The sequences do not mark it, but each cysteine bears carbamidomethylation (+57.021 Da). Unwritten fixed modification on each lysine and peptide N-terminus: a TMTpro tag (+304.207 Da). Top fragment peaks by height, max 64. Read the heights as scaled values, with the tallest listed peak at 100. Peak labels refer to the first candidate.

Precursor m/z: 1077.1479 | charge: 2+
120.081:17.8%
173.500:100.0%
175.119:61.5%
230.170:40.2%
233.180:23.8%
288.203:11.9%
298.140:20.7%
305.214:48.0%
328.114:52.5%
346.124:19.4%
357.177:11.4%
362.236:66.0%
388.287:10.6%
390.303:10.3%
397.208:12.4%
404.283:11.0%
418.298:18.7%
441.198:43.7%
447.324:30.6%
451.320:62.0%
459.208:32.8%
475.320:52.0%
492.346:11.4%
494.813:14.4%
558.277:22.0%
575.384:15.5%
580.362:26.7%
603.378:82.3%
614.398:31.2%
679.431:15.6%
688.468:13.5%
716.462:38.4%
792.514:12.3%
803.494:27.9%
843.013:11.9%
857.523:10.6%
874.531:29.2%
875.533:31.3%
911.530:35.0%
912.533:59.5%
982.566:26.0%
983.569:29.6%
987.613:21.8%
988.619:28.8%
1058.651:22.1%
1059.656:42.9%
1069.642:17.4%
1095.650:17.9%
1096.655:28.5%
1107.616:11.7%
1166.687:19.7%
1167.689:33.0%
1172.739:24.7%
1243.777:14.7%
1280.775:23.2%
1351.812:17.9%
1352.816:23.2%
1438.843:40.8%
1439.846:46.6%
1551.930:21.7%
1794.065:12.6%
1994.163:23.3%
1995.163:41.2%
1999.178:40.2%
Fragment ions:
175.119 y1 +R
288.203 y2 +L
614.398 y5 +VQV
911.530 y8 +PAE
982.566 y9 +A
1095.650 y10 +L
1166.687 y11 +A
362.236 b1 +G
475.320 b2 +L
603.378 b3 +Q
716.462 b4 +L
803.494 b5 +S
874.531 b6 +A
987.613 b7 +L
1058.651 b8 +A
447.324 a2
575.384 a3
688.468 a4
298.140 int(PAE)
357.177 int(EVQ)
397.208 int(PAEV)
305.214 whole tag
875.533 b6 isotope
983.569 y9 isotope
Suggested sequence: GLQLSALALAPAEVQVLR (firm, 99%)
Mods: only the fixed ones
Elemental formula: C91[13C]7H170N24[15N]2O27
Calculated monoisotopic mass: 2152.2904 Da
Backbone bonds with an ion: 13 of 17
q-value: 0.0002
Neutral mass: 2152.281 Da
Order not shown by the fragments: P11-E13, V14-V16

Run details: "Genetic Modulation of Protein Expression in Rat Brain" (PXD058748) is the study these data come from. The specimen is from Rattus norvegicus. The sample was digested using trypsin. Instrument and fragmentation method: Orbitrap Fusion, HCD.